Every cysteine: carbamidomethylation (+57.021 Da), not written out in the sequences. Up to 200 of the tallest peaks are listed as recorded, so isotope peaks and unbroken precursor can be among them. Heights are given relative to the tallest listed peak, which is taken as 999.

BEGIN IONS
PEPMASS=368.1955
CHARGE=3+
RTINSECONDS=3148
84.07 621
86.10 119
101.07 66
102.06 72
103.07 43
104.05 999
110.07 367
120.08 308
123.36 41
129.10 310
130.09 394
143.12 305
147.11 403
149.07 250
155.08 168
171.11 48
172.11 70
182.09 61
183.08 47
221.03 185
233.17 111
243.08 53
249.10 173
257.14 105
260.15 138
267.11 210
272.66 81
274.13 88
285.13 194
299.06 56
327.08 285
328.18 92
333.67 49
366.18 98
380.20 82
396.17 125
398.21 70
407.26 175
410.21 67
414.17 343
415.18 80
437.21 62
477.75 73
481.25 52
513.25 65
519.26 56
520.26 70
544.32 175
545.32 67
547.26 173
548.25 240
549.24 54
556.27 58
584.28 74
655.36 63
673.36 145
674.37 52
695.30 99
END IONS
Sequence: MQAVEHFIK
Posterior probability: 95%
Modified residues: none; Error: +0.5 ppm; Intensity explained: 52%; Backbone bonds with an ion: 4 of 8; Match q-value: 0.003; Protein: Aminopeptidase (pepN, A0A0H2ZN13); Organism: Streptococcus pneumoniae; Precursor neutral mass: 1101.565 Da; Order not shown by the fragments: M1-V4, F7-I8
Peak assignments:
immonium L/I 86.10
immonium Q 101.07
immonium E 102.06
immonium M 104.05
immonium H 110.07
immonium F 120.08
y1-H2O 129.10
y1-NH3 130.09
y1 147.11
b2-NH3 243.08
y4(2+) 272.66
y5-H2O(2+) 328.18
internal-VEH 366.18
internal-EHF-H2O 396.17
internal-HFI 398.21
y3 407.26
internal-EHF 414.17
internal-AVEH 437.21
y8-NH3(2+) 477.75
y4 544.32
y4 iso1 545.32
y5-H2O 655.36
y5 673.36
y5 iso1 674.37

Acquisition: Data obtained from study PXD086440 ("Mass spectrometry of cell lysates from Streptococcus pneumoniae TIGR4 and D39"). Organisms in this study: Streptococcus pneumoniae TIGR4 and Streptococcus pneumoniae D39. Conditions of this sample: strain: D39; genotype: wild type; material: cell lysate; extract: size-exclusion fractions 4-5, >10 kDa, SDS-PAGE band. The enzyme used for digestion was trypsin. Mass spectrometer: Q Exactive HF.